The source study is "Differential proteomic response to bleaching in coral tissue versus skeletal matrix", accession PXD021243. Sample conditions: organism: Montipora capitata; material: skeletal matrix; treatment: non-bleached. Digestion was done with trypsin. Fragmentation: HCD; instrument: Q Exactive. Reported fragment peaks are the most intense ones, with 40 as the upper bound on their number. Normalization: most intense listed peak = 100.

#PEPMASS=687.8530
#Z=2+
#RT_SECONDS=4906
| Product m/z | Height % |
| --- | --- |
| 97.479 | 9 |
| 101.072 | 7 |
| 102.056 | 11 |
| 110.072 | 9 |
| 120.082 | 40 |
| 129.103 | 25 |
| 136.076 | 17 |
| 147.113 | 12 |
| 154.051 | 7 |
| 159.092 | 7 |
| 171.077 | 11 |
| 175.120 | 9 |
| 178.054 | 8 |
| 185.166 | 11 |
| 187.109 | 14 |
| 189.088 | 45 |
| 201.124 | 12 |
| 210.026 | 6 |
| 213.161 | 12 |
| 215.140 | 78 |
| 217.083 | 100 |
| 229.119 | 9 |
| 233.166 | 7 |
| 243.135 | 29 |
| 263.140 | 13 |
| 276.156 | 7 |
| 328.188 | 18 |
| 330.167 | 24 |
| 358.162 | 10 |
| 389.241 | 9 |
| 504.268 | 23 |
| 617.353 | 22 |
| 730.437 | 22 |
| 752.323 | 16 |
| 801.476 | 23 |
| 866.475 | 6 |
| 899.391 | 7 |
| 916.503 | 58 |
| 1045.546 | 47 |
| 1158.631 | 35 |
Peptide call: SELEDALIDLEK (90%)
Modified residues: none
Chemical formula: C59H99N13O24
Theoretical neutral mass: 1373.6926 Da
Error: -0.8 ppm
Bonds covered: 10 of 11
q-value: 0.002
Order not shown by the fragments: S1-E2
Peak annotations:
m/z 102.056: imm(E)
m/z 129.103: y1-H2O
m/z 147.113: y1
m/z 189.088: a2
m/z 201.124: ID-CO internal
m/z 215.140: EL-CO internal
m/z 217.083: b2
m/z 229.119: ID internal
m/z 243.135: EL internal
m/z 276.156: y2
m/z 330.167: b3
m/z 358.162: LED internal
m/z 389.241: y3
m/z 504.268: y4
m/z 617.353: y5
m/z 730.437: y6
m/z 801.476: y7
m/z 916.503: y8
m/z 1045.546: y9
m/z 1158.631: y10